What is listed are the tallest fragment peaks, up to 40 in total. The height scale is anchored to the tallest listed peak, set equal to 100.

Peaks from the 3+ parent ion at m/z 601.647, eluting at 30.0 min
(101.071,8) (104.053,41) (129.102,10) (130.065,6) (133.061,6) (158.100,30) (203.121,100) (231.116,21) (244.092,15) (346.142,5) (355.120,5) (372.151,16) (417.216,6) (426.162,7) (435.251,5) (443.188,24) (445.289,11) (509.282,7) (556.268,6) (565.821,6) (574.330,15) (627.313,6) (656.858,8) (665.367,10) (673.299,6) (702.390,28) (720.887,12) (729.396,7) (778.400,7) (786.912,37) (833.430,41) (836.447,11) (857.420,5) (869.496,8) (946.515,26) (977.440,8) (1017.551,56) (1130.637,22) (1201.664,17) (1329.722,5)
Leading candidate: MVDQQAIALMQEARAK, 99%
Calculated monoisotopic mass: 1801.9179 Da | Backbone bonds with an ion: 12 of 15 | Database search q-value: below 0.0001 | Source protein: Tetratricopeptide TPR_2 repeat protein (Amuc_0610, B2UPH0) | Taxon: Akkermansia muciniphila | Precursor neutral mass: 1801.919 Da | Order not shown by the fragments: A13-K16
Peak labels:
  101.071 imm. Q
  104.053 imm. M
  129.102 y1-H2O
  203.121 a2
  231.116 b2
  244.092 internal DQ
  346.142 b3
  372.151 internal DQQ
  417.216 y7++
  443.188 internal DQQA
  445.289 y4
  509.282 y9++
  565.821 y10++
  574.330 y5
  656.858 y12-NH3++
  665.367 y12++
  673.299 b6
  702.390 y6
  720.887 y13-NH3++
  729.396 y13++
  778.400 y14-NH3++
  786.912 y14++
  833.430 y7
  836.447 y15++
  857.420 b8
  946.515 y8
  1017.551 y9
  1130.637 y10
  1201.664 y11
  1329.722 y12

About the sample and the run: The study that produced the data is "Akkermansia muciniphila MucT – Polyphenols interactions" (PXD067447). Sample: Akkermansia muciniphila ATCC BAA-835. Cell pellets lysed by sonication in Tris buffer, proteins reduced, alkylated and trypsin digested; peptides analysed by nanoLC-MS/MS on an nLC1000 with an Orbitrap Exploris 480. The sample: strain: MucT (ATCC BAA-835); material: cells; medium: basal medium; treatment: vehicle control; time: 21 h. The digest was prepared with trypsin. Fragment spectra were generated by HCD and measured on Orbitrap Exploris 480.